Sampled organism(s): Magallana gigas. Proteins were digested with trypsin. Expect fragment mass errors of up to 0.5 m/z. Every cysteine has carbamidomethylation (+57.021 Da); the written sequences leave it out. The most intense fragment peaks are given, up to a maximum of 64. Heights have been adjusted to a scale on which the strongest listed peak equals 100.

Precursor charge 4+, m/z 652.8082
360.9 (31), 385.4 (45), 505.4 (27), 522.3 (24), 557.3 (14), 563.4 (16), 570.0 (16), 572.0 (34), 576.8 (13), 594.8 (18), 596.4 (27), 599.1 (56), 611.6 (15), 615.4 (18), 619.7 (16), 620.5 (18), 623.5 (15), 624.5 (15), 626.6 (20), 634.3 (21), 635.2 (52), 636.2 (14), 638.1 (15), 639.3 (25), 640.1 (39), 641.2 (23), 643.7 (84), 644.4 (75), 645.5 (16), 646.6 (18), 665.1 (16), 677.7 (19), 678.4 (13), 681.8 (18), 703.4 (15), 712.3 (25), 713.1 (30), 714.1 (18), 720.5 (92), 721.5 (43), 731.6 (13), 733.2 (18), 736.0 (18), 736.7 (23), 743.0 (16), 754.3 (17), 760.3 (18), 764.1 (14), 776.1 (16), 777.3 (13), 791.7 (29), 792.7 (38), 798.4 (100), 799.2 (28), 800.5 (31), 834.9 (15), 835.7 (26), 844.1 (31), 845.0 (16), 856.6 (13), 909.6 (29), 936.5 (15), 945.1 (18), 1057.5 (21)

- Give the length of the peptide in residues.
  Its length is 23 residues.

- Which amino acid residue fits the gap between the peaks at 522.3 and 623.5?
  The gap equals 101.2 and corresponds to threonine (T), which has a residue mass of 101.0.

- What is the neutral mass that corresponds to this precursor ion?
  2607.204 Da = 4 × (m/z − 1.00728).

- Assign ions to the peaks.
  360.9 is y6++; 385.4 is y3; 505.4 is y4-NH3 or y9++; 522.3 is y4; 623.5 is y5; 720.5 is y6; 721.5 is y6 iso1; 743.0 is b13++; 791.7 is y7 or b14-H2O++; 798.4 is y21+++; 800.5 is b14++; 844.1 is b15++; 909.6 is b16++; 945.1 is b17++; 1057.5 is b9

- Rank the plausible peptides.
  SEDAYKEAYKNANDSMAPTHPIR 99%

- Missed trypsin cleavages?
  After K6 and K10; 2 in total.

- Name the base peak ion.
  What appears at m/z 798.4 is y21+++, namely the last 21 residues (DAYKEAYKNANDSMAPTHPIR), charge 3+.